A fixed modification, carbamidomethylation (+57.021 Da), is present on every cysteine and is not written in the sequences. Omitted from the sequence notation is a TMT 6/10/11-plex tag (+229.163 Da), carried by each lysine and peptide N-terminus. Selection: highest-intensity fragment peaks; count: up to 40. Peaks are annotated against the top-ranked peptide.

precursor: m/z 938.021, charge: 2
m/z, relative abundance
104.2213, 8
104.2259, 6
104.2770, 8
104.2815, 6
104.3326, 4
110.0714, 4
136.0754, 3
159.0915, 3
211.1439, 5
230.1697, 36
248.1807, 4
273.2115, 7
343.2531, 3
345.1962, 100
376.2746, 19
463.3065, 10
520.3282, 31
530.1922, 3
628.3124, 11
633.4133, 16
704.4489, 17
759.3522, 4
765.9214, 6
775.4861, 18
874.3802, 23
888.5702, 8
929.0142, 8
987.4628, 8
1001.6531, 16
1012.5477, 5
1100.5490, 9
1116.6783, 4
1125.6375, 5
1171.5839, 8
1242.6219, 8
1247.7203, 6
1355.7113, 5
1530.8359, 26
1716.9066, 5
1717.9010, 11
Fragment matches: 230.1697 = tag ion; 345.1962 = b1; 376.2746 = y1; 463.3065 = y2; 520.3282 = y3; 530.1922 = int(PGEMD); 628.3124 = b4; 633.4133 = y4; 704.4489 = y5; 759.3522 = b5; 765.9214 = y13^2; 775.4861 = y6; 874.3802 = b6; 888.5702 = y7; 929.0142 = p-H2O^2; 987.4628 = b7; 1001.6531 = y8; 1100.5490 = b8; 1116.6783 = y9; 1171.5839 = b9; 1242.6219 = b10; 1247.7203 = y10; 1355.7113 = b11; 1530.8359 = y13
ID: DPGEMDLLAALGSK, probability 99%
Modified residues: only the fixed ones; Molecular formula: C76[13C]8H141N17[15N]2O26S; Share of listed intensity explained: 82%; Cleavages seen: 11 of 13

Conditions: Species: Oceanidesulfovibrio marinus. The sample: run type: fraction series; strain: CS1; material: cells. Proteins were subjected to digestion with trypsin. The peptide ions were fragmented by HCD; the mass spectrometer was Q Exactive Plus.